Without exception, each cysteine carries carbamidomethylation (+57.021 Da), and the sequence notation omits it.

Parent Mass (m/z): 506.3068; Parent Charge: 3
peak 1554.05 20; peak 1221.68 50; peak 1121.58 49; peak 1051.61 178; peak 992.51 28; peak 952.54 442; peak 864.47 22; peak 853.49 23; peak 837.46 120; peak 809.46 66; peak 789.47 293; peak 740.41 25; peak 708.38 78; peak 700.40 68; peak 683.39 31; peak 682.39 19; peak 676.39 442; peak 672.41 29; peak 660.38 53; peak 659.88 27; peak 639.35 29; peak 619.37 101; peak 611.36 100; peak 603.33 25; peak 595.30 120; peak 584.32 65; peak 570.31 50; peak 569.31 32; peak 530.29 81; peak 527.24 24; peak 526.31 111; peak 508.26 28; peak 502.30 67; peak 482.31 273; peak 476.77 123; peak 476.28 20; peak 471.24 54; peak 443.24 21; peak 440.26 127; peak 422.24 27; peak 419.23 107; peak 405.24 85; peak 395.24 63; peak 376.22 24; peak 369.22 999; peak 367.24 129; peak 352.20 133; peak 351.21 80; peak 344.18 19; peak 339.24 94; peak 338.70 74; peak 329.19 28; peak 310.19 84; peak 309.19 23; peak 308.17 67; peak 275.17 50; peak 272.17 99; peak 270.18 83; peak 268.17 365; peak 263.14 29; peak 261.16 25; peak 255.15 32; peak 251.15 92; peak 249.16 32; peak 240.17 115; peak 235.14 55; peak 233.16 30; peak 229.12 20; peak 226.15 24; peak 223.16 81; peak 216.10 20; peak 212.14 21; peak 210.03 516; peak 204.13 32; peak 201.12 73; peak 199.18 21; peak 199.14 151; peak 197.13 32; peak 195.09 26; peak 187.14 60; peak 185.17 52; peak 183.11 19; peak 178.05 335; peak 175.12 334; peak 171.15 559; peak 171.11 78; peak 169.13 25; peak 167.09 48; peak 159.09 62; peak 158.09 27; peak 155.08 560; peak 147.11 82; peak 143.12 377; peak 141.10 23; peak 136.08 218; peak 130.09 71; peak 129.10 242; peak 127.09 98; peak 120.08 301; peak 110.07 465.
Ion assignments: 110.07 imm. H; 127.09 internal-PG-CO; 136.08 imm. Y; 143.12 internal-GI-CO; 155.08 internal-PG; 158.09 y1-NH3; 167.09 internal-GH-CO; 169.13 internal-VP-CO; 171.11 internal-GI; 171.15 a2; 175.12 y1; 195.09 internal-GH; 197.13 internal-VP; 199.14 b2; 223.16 internal-HI-CO; 235.14 internal-VY-CO; 251.15 internal-HI; 255.15 y2-NH3; 263.14 internal-VY; 268.17 internal-PGI; 270.18 internal-GIV; 272.17 y2; 308.17 internal-LGH; 310.19 y5^2; 338.70 y6^2; 351.21 y3-H2O; 352.20 y3-NH3; 367.24 internal-VPGI; 369.22 y3; 376.22 internal-IVY; 395.24 y7^2; 440.26 y12^3; 471.24 internal-YLGH; 476.77 y8^2; 482.31 y4; 526.31 y9^2; 530.29 internal-PGIVY; 611.36 y11^2; 619.37 y5; 659.88 y12^2; 676.39 y6; 789.47 y7; 952.54 y8; 1051.61 y9
First choice: VVPGIVYLGHIPPR
Estimated probability: 99%
PTMs: none
Matched intensity: 68%
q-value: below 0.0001
Precursor neutral mass: 1515.899 Da
Stretches of unproven order: G4-I5

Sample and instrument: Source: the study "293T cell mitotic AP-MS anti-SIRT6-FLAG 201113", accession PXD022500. Sample species: Homo sapiens. Conditions of this sample: strain: HEK293T; material: cells; treatment: paclitaxel (mitotic arrest); time: mitosis; medium: DMEM with 10% fetal bovine serum; extract: anti-FLAG immunoprecipitation, in-gel digest. The digest was prepared with trypsin. Run on Q Exactive HF, fragmented with HCD.